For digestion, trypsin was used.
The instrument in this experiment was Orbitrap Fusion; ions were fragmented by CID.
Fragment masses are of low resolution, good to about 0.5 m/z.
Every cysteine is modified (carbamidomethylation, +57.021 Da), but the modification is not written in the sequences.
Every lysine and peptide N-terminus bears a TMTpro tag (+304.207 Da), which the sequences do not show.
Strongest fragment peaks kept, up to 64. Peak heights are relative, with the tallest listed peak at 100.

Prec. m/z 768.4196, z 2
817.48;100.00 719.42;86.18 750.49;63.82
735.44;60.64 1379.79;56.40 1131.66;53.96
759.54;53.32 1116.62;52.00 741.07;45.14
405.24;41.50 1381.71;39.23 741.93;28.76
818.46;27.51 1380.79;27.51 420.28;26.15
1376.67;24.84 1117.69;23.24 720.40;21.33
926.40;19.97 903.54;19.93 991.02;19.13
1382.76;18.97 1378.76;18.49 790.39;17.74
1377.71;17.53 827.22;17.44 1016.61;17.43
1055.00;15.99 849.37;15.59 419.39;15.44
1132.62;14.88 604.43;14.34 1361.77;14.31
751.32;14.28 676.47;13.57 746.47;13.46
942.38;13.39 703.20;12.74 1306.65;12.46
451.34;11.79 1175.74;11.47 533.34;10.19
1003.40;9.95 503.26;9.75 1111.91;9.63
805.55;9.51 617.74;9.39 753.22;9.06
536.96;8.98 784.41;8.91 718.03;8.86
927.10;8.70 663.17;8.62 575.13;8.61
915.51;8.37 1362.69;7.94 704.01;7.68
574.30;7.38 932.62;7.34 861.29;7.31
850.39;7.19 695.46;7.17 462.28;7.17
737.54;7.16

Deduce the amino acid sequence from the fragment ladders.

The 2+ precursor at m/z 768.4196 corresponds to a neutral mass of 1534.825 Da.

The y series goes from the C-terminus, and its starting value is water plus a proton (19.018):
y 405.24: +386.22 = a stretch of undetermined residues
y 746.47: +341.23 = a stretch of undetermined residues
y 817.48: +71.01 = A
y 932.62: +115.14 = D
y 1003.40: +70.78 = A
y 1116.62: +113.22 = L/I
Gap between the last y ion and the whole peptide (MH+): 419.21 = D with the terminal +304.21

b-ion series, N-terminus onward, starting at 1.007 (a proton):
b1 420.28: +419.27 = D with the terminal +304.21
b2 533.34: +113.06 = L/I
b3 604.43: +71.09 = A
b4 719.42: +114.99 = D
b5 790.39: +70.97 = A
b6 903.54: +113.15 = L/I
b7 1016.61: +113.07 = L/I
b8 1131.66: +115.05 = D
b10 1361.77: +230.11 = a gap consistent with D + D, or E + T, or M + V
Beyond the last b ion, up to the whole peptide (MH+, less water): 156.05 = R

The steps fix DLADALLD[gap 230.11]R, where a mass stands for residues that they leave open. Each L may be isoleucine.

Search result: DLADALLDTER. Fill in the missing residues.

TE weighs 230.090, for the gap of 230.11.
Its calculated mass is 1534.816 Da, and the precursor gives 1534.825.

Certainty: secure
Peaks accounted for: 405.24 [y3], 746.47 [y6], 817.48 [y7], 932.62 [y8], 1003.40 [y9], 1116.62 [y10], 420.28 [b1], 533.34 [b2], 604.43 [b3], 719.42 [b4], 790.39 [b5], 903.54 [b6], 1016.61 [b7], 1131.66 [b8], 1361.77 [b10], 503.26 [y4-NH3], 915.51 [y8-NH3], 759.54 [precursor-H2O^2], 720.40 [b4 isotope], 818.46 [y7 isotope], 1117.69 [y10 isotope], 1132.62 [b8 isotope], 1362.69 [b10 isotope]